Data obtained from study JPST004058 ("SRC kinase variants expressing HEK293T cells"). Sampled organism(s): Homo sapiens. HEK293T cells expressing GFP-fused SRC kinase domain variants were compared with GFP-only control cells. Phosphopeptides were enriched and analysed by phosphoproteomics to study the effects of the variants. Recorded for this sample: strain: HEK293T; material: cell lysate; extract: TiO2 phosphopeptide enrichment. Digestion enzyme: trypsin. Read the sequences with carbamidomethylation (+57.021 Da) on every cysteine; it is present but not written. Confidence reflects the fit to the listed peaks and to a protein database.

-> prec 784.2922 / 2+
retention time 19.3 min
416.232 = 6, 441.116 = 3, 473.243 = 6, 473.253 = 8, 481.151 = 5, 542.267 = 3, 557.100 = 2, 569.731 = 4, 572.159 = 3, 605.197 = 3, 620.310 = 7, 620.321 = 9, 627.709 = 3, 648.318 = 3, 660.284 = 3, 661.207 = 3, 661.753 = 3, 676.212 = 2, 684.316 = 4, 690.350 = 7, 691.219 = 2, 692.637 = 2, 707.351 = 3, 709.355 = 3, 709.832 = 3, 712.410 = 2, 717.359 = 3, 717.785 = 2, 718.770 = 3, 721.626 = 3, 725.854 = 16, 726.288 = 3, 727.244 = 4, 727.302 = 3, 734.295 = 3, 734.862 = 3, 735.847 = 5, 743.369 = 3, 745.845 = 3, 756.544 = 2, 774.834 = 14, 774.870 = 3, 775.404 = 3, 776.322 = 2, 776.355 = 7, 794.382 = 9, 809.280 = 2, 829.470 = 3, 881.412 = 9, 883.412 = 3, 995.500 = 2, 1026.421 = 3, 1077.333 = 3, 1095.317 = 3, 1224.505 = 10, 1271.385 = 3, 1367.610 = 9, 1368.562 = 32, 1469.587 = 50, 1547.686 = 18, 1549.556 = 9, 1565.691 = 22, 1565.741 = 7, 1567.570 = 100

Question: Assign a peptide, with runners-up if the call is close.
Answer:
#1 MNS(+79.97)CNSSSFGPSGR (strong, 95%)

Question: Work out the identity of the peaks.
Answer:
y4	416.232
y5	473.243
y6	620.310
y7	707.351
y8	794.382
y9	881.412
y12^2	661.753
y13^2	718.770
b9	1095.317
y8-H2O	776.355
y11-NH3^2	569.731
y12-H3PO4	1224.505
b6-H3PO4	676.212
b9-H2O	1077.333
precursor	1567.570

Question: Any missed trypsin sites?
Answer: No.

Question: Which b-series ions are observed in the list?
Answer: b9.

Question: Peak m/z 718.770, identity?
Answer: What appears at m/z 718.770 is y13^2, namely the last 13 residues (NSCNSSSFGPSGR), charge 2+.